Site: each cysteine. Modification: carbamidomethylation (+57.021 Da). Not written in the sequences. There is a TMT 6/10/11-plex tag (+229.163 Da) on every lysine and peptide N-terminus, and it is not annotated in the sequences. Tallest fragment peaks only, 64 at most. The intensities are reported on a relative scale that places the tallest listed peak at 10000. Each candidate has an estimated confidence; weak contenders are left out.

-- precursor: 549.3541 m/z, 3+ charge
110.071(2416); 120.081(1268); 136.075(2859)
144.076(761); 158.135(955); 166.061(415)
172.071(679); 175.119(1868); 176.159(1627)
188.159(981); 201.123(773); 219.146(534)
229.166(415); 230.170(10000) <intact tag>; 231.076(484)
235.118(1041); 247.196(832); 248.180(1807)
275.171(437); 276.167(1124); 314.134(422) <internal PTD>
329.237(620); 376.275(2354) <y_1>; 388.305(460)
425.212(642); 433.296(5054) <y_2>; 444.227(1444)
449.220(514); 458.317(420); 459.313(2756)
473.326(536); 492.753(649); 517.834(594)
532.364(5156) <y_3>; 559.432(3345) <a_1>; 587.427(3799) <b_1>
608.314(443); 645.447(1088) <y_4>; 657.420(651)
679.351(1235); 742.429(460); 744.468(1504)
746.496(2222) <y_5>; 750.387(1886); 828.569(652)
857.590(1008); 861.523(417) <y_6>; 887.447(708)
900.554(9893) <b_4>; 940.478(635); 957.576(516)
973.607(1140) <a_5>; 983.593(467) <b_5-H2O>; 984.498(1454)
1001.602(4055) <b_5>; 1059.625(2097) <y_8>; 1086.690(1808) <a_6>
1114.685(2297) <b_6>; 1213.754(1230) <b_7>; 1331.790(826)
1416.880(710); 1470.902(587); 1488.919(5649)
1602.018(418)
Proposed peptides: {"KPTDTIVGK": 0.99}
PTMs: only the fixed ones; Molecular formula: C66[13C]12H135N14[15N]3O20; Calculated monoisotopic mass: 1645.0383 Da; Precursor mass error: +1.3 ppm; Protein: Vinculin (NEMVEDRAFT_v1g245872, A7SKI3); Taxon: Nematostella vectensis; Order taken from the database: P2-T3

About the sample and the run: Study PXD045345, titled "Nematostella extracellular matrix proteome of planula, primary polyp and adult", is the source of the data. The analysed material came from Nematostella vectensis. The sample: material: decellularized mesoglea (extracellular matrix). Digestion was done with trypsin. Tandem mass spectra were obtained on Q Exactive.